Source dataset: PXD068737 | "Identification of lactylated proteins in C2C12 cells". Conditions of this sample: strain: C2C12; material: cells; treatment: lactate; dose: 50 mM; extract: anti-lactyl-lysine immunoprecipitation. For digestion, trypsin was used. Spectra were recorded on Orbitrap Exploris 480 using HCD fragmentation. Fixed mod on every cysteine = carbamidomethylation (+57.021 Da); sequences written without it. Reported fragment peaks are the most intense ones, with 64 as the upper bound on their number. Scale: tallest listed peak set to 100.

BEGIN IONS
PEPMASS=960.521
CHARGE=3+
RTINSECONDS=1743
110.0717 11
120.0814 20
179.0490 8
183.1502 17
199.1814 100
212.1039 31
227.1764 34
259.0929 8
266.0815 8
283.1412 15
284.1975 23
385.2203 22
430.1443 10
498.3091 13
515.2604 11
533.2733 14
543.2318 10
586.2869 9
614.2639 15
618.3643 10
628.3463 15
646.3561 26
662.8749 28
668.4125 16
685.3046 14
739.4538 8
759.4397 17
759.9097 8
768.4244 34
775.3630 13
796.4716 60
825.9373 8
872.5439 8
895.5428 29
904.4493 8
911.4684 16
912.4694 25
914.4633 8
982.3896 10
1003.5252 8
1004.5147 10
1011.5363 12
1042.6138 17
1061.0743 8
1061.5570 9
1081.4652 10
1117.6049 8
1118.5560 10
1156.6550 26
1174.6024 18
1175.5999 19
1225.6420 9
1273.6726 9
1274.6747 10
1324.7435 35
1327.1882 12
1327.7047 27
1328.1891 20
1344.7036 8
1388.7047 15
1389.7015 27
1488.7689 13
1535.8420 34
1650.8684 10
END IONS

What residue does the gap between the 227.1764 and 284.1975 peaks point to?
Subtraction gives 57.0211, which matches the residue mass of glycine (G) (57.0215).

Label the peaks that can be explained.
{"y3 +HTK": 385.22, "y4 +I": 498.31, "y6 +GI": 668.41, "y7 +A": 739.45, "y8 +G": 796.47, "y9 +V": 895.54, "y10 +F": 1042.61, "y11 +N": 1156.66, "y13 +PA": 1324.74, "y13^2": 662.87, "y15 +PN": 1535.84, "y15^2": 768.42, "y16 +D": 1650.87, "y16^2": 825.94, "y19^2 +EEV": 1004.51, "y21^2 +LL": 1117.60, "y26^2": 1327.19, "b2 +II": 227.18, "b3 +G": 284.20, "b7": 646.36, "b8 +L": 759.44, "b13": 1344.70, "y15-17^2": 759.91, "b7-18": 628.35, "a2": 199.18, "a7": 618.36, "PN internal": 212.10, "EE internal": 259.09, "NPA internal": 283.14, "imm H": 110.07, "imm F": 120.08}

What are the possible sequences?
IIGFGSALLEEVDPNPANFVGAGIIHTK
Confidence: 99%

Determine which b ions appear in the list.
b2, b3, b7, b8 and b13.

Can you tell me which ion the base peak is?
m/z 199.1814 = a2; the first 2 residues (II), charge 1+, minus CO.

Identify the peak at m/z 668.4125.
m/z 668.4125 represents y6, namely the last 6 residues (GIIHTK), charge 1+.

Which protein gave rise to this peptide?
AP-2 complex subunit alpha-2 (Ap2a2, P17427), residues 869 to 896.